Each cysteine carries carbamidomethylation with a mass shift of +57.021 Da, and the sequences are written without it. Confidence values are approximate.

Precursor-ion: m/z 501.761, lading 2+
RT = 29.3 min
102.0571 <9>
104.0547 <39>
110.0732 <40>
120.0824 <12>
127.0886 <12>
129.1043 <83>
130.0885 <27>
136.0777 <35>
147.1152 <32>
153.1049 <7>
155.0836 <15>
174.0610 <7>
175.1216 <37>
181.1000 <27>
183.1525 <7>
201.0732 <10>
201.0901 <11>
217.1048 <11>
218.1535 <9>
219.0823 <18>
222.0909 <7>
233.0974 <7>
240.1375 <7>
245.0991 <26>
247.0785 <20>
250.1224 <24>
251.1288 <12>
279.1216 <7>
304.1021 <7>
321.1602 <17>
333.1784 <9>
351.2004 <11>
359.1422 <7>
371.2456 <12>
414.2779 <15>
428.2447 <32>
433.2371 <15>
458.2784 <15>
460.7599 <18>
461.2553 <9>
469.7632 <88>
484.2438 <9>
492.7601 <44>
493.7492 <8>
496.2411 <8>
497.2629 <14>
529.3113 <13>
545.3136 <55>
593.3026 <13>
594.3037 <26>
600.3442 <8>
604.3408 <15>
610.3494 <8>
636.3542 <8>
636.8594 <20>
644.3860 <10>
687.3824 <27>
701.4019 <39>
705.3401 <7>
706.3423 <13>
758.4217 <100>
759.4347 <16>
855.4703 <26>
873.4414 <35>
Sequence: M[Oxidation]PGGVSSPVR, 99%
Formula: C41H71N13O14S; Monoisotopic mass: 1001.4964 Da; Bond coverage: 8 of 9; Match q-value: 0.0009; Residues the ladder does not order: P8-V9
Fragment ions: y1 (175.1216) | y3 (371.2456) | y4 (458.2784) | y5 (545.3136) | y6 (644.3860) | y7 (701.4019) | y7^2+ (351.2004) | y8 (758.4217) | y9 (855.4703) | y9^2+ (428.2447) | b2 (245.0991) | b4 (359.1422) | b2-CH4SO (181.1000) | a2 (217.1048) | prec-CH4SO^2+ (469.7632) | prec-H2O^2+ (492.7601) | imm. M (104.0547)

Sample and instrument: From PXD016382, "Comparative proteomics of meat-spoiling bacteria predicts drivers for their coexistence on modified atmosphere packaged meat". The sample: material: bacterial cells; medium: meat simulation medium; time: exponential growth phase. Protein digestion was performed with trypsin. The instrument was Q Exactive HF-X, and the fragmentation method was HCD.